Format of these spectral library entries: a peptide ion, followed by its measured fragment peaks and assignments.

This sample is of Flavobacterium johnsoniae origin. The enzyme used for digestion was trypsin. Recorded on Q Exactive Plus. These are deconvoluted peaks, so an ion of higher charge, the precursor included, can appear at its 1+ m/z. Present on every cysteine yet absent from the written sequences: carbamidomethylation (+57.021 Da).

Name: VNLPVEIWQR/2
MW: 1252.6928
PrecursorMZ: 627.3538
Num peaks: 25
95.535 2
97.745 3
121.181 2
131.073 2
167.550 2
169.133 2 PV-28 internal
175.118 4 y1
180.767 2
186.123 4 a2
197.092 5 b2-17
197.129 5 PV internal
200.139 3
214.118 54 b2
284.859 2
327.203 5 b3
410.238 2
453.487 2
489.254 5 y3
544.437 2
602.337 9 y4
731.386 6 y5
830.445 6 y6
927.502 100 y7
1040.579 5 y8
1058.649 3
Confidence in the match: firm

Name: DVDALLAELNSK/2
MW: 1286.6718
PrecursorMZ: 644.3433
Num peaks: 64
97.745 2
102.055 2 E immonium
120.081 3
127.087 5
129.102 6 y1-18
130.086 2 y1-17
136.076 9
142.086 4
147.112 9 y1
157.134 2 AL-28 internal
169.098 3
175.121 2
185.128 4 AL internal
187.071 7 DA internal
187.107 100 a2
192.244 2
198.123 2
201.086 4 AE internal
210.559 2
215.102 39 b2
215.137 10 EL-28 internal
216.135 2 y2-18
229.117 2
234.144 11 y2
243.133 7 EL internal
262.139 2
272.163 2
278.110 2
286.138 3 VDA internal
300.156 18 DAL internal
313.148 2
314.133 6
314.170 6 LAE internal
330.129 67 b3
330.170 1
331.165 3 y3-17
348.186 24 y3
373.171 5 a4
401.166 54 b4
413.241 2 DALL internal
415.183 13
428.212 4 AELN internal
434.226 3
461.272 21 y4
469.229 5
484.275 5
486.255 7 a5
514.249 18 b5
572.305 2 y5-18
590.314 21 y5
611.386 2
613.317 3
628.337 2
661.249 2
661.350 85 y6
710.366 2
744.306 2
756.420 2 y7-18
774.435 82 y7
778.737 2
870.479 2
887.516 35 y8
958.558 11 y9
1073.583 39 y10
Confidence in the match: firm